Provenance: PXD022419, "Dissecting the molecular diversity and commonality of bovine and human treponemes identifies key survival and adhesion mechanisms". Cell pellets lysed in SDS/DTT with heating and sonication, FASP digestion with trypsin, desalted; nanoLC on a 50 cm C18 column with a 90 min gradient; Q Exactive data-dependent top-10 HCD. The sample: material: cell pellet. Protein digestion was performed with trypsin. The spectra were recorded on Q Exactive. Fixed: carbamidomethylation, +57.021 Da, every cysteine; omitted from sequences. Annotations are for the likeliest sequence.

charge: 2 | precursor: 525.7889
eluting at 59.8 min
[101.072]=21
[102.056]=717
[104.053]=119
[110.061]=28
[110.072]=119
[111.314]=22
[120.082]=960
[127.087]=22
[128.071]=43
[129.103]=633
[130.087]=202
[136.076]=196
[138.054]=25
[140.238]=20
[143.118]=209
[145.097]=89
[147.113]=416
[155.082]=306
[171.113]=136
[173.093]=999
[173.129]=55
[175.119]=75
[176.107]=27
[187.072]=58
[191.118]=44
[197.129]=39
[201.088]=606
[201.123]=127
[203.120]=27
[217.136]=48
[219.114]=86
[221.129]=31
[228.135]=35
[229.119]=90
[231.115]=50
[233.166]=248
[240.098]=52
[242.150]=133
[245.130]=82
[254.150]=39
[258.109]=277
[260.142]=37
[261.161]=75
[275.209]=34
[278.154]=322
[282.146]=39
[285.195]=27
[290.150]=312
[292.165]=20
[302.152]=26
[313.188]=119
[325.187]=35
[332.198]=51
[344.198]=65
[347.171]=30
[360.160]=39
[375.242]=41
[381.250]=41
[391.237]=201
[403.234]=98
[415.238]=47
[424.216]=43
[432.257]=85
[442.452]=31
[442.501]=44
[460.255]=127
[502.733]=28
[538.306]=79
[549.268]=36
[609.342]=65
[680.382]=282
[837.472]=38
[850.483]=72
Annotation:
147.113	y1 +K
278.154	y2 +M
391.237	y3 +I
538.306	y4 +F
609.342	y5 +A
680.382	y6 +A
850.483	y8 +GL
201.088	b2 +AE
258.109	b3 +G
129.103	y1-H2O
130.087	y1-NH3
260.142	y2-H2O
240.098	b3-H2O
424.216	b5-H2O
173.093	a2
143.118	int(GL-CO)
171.113	int(GL)
187.072	int(EG)
191.118	int(AF-CO)
217.136	int(IM-CO)
219.114	int(AF)
233.166	int(FI-CO)
242.150	int(GLA)
245.130	int(IM)
261.161	int(FI)
290.150	int(AAF)
313.188	int(GLAA)
332.198	int(AFI)
403.234	int(LAAF)
102.056	Imm-E
104.053	Imm-M
120.082	Imm-F
Candidate peptides:
* AEGLAAFIMK (prob. 99%)
PTMs: none
Mass error: +5.0 ppm
Explained intensity: 77%
Bonds covered: 8 of 9
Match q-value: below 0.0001
Source protein: DNA 3'-5' helicase (FUT82_11585, A0A0B7H1B7)
Order not fixed by the main ion series: A1-E2